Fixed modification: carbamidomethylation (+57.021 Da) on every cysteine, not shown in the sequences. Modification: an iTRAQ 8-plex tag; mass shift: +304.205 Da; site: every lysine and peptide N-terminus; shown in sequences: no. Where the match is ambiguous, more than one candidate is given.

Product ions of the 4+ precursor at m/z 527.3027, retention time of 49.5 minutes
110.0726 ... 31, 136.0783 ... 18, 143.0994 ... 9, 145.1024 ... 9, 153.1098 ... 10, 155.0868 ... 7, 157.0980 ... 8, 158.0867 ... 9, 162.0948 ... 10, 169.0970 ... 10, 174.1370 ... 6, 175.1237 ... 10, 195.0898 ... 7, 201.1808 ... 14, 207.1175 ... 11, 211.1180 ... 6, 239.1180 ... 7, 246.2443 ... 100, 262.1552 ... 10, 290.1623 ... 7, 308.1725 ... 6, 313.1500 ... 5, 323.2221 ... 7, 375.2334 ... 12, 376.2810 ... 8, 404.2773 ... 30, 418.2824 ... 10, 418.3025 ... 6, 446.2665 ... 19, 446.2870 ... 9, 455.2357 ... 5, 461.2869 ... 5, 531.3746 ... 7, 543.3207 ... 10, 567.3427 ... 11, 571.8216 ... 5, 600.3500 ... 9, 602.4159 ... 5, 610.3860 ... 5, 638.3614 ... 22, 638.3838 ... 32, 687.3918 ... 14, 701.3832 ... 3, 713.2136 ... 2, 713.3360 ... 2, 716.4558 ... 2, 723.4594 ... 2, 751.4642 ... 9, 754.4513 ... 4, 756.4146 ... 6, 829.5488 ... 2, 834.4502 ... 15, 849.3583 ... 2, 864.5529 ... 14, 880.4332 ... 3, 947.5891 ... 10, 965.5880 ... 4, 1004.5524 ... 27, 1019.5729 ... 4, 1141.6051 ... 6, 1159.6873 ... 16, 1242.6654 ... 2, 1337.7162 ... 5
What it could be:
1) VYAILTHGIFSGPAISR 99%
Mods: only the fixed ones
Elemental formula: C91[13C]7H156N25[15N]O25
Theoretical neutral mass: 2105.1940 Da
Mass error: -5.8 ppm
Cleavages seen: 15 of 16
Precursor neutral mass: 2105.182 Da
Residues whose order the peaks leave open: S16-R17
Assigned peaks:
110.0726 ... 31 [imm H], 136.0783 ... 18 [imm Y], 143.0994 ... 9 [unassigned], 145.1024 ... 9 [unassigned], 153.1098 ... 10 [unassigned], 155.0868 ... 7 [unassigned], 157.0980 ... 8 [unassigned], 158.0867 ... 9 [unassigned], 162.0948 ... 10 [unassigned], 169.0970 ... 10 [internal PA], 174.1370 ... 6 [unassigned], 175.1237 ... 10 [unassigned], 195.0898 ... 7 [internal HG], 201.1808 ... 14 [unassigned], 207.1175 ... 11 [unassigned], 211.1180 ... 6 [unassigned], 239.1180 ... 7 [unassigned], 246.2443 ... 100 [unassigned], 262.1552 ... 10 [y2+], 290.1623 ... 7 [unassigned], 308.1725 ... 6 [internal HGI], 313.1500 ... 5 [internal SGPA], 323.2221 ... 7 [unassigned], 375.2334 ... 12 [y3+], 376.2810 ... 8 [a1+], 404.2773 ... 30 [b1+], 418.2824 ... 10 [unassigned], 418.3025 ... 6 [unassigned], 446.2665 ... 19 [y4+], 446.2870 ... 9 [unassigned], 455.2357 ... 5 [unassigned], 461.2869 ... 5 [unassigned], 531.3746 ... 7 [unassigned], 543.3207 ... 10 [y5+], 567.3427 ... 11 [b2+], 571.8216 ... 5 [unassigned], 600.3500 ... 9 [y6+], 602.4159 ... 5 [unassigned], 610.3860 ... 5 [a3+], 638.3614 ... 22 [unassigned], 638.3838 ... 32 [b3+], 687.3918 ... 14 [y7+], 701.3832 ... 3 [unassigned], 713.2136 ... 2 [unassigned], 713.3360 ... 2 [unassigned], 716.4558 ... 2 [unassigned], 723.4594 ... 2 [unassigned], 751.4642 ... 9 [b4+], 754.4513 ... 4 [unassigned], 756.4146 ... 6 [unassigned], 829.5488 ... 2 [unassigned], 834.4502 ... 15 [y8+], 849.3583 ... 2 [unassigned], 864.5529 ... 14 [b5+], 880.4332 ... 3 [unassigned], 947.5891 ... 10 [b6-H2O+], 965.5880 ... 4 [b6+], 1004.5524 ... 27 [y10+], 1019.5729 ... 4 [unassigned], 1141.6051 ... 6 [y11+], 1159.6873 ... 16 [b8+], 1242.6654 ... 2 [y12+], 1337.7162 ... 5 [y13-H2O+]

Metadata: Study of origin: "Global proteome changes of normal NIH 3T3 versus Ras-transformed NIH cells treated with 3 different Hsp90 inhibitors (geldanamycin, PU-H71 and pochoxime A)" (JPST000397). Derived from Mus musculus. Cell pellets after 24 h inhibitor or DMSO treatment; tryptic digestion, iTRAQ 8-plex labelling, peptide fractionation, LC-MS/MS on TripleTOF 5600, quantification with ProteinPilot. Recorded for this sample: material: cultured fibroblast cells; time: 24 h treatment; medium: DMEM with 10% fetal bovine serum; mixed in run: normal NIH-3T3 and Ras-transformed NIH-3T3 cells treated with vehicle (DMSO), geldanamycin, PU-H71 or pochoxime A. Digestion was done with trypsin. Acquisition was done on TripleTOF 5600.